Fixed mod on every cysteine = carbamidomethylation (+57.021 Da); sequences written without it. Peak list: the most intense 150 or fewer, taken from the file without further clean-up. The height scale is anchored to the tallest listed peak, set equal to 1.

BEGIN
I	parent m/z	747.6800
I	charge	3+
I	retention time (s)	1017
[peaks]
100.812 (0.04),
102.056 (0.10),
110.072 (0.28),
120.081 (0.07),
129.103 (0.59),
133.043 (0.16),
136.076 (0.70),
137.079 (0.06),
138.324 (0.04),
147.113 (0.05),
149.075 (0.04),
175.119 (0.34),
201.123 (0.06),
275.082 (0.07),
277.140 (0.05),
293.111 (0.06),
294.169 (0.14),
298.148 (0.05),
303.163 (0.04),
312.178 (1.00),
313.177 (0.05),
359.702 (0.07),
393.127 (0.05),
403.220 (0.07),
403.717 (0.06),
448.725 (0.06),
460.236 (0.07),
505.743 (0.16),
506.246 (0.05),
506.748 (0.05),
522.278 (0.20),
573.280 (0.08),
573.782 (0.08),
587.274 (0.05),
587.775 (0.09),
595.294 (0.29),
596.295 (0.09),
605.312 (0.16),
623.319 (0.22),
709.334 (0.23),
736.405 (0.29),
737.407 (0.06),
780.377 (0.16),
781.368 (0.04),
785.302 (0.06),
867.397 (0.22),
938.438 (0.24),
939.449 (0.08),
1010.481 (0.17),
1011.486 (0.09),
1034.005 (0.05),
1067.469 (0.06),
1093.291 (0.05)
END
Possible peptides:
  RHEVTICNYEASANPADHR with an M+1 precursor: 90%
PTMs: only the fixed ones
Explained intensity: 81%
Protein: PITH domain-containing protein 1 (PITHD1, Q9GZP4)
Position in protein: 181-199
Species: Homo sapiens
Observed mass: 2240.018 Da (M+1 peak)
Order not shown by the fragments: R1-H2, E3-V4, P15-D17
What each peak is: 102.06 -> imm. E, 110.07 -> imm. H, 133.04 -> imm. C(cam), 136.08 -> imm. Y, 137.08 -> imm. Y 13C, 175.12 -> y1+, 201.12 -> internal-VT, 275.08 -> internal-CN, 277.14 -> b2-NH3+, 293.11 -> internal-YE, 294.17 -> b2+, 298.15 -> y5++, 303.16 -> b5-H2O++, 312.18 -> y2+, 359.70 -> b6-H2O++, 448.73 -> b7++, 505.74 -> b8++, 506.25 -> b8++ 13C, 506.75 -> b8++ 13C2, 522.28 -> b4+, 587.27 -> b9++, 587.78 -> b9++ 13C, 595.29 -> y5+, 596.30 -> y5+ 13C, 605.31 -> b5-H2O+, 623.32 -> b5+, 709.33 -> y6+, 736.41 -> b6+, 737.41 -> b6+ 13C, 780.38 -> y7+, 867.40 -> y8+, 938.44 -> y9+, 939.45 -> y9+ 13C, 1010.48 -> b8+, 1011.49 -> b8+ 13C, 1067.47 -> y10+

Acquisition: The sample comes from Homo sapiens. Biopsy tissue sections fractionated (cytoplasmic fraction), digested and analysed by label-free LC-MS/MS on a Q Exactive. Sample details: material: tumor-near breast tissue section; clinical group: breast adenocarcinoma; method: label-free LC-MS/MS, Q Exactive. Digestion of the proteins employed trypsin. Dissociation method: HCD.